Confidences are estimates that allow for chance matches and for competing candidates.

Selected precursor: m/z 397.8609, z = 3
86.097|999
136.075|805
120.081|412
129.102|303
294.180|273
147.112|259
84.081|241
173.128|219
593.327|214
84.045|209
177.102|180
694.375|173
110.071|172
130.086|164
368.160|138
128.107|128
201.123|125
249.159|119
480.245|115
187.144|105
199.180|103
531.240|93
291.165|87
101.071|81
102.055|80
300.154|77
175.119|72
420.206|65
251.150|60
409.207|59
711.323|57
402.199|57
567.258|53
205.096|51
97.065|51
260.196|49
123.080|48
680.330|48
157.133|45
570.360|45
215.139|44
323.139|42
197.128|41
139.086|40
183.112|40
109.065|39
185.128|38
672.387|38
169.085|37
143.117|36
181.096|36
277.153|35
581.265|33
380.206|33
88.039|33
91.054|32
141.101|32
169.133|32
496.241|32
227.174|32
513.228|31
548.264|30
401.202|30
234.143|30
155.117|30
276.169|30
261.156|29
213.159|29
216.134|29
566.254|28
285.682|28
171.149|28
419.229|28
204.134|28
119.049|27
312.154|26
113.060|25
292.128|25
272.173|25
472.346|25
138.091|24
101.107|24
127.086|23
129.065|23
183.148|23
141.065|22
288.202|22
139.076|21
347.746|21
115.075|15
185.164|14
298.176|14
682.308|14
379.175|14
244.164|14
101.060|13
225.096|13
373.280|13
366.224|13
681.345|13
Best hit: GFYIYQEGSK
Conf.: 99%
Modifications: none; Elemental formula: C56H78N12O17; Monoisotopic mass: 1190.5608 Da; Intensity explained: 56%; Backbone bonds with an ion: 8 of 9; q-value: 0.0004; Source protein: Trifunctional enzyme subunit alpha, mitochondrial (Hadha, Q8BMS1); Organism: Mus musculus; Precursor neutral mass: 1190.561 Da; Stretches of unproven order: G1-F2
Peaks accounted for:
ion	m/z
imm E-18	84.045
imm K-17	84.081
imm L/I	86.097
imm Q	101.071
imm K	101.107
imm E	102.055
y2-17^2	109.065
imm F	120.081
y1-18	129.102
y1-17	130.086
imm Y	136.075
y1	147.112
a2	177.102
b2	205.096
y2-18	216.134
y2	234.143
int. YI-28	249.159
int. YI	277.153
y3	291.165
int. YQ	292.128
b3	368.160
y4-18	402.199
y4	420.206
y5-17	531.240
y5	548.264
y6	711.323
Further peaks fit a co-eluting peptide: VTLADFK, charge 2, m/z 397.23; its peaks: b2 201.123, y2 294.180, y3 409.207, y4 480.245, y5 593.327, y6 694.375

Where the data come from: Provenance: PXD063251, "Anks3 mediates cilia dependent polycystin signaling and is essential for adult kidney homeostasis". Biological source: Mus musculus. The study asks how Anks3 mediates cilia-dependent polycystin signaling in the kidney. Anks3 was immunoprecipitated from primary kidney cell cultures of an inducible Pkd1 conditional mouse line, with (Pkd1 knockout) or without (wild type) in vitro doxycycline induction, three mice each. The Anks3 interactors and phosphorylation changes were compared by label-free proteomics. Sample conditions: strain: Pkd1 flox/flox; Pax8rtTA; TetOCre; material: primary kidney cell culture; extract: anti-Anks3 immunoprecipitate, 75 kDa gel band. Digestion enzyme: trypsin. Data were collected on Q Exactive Plus.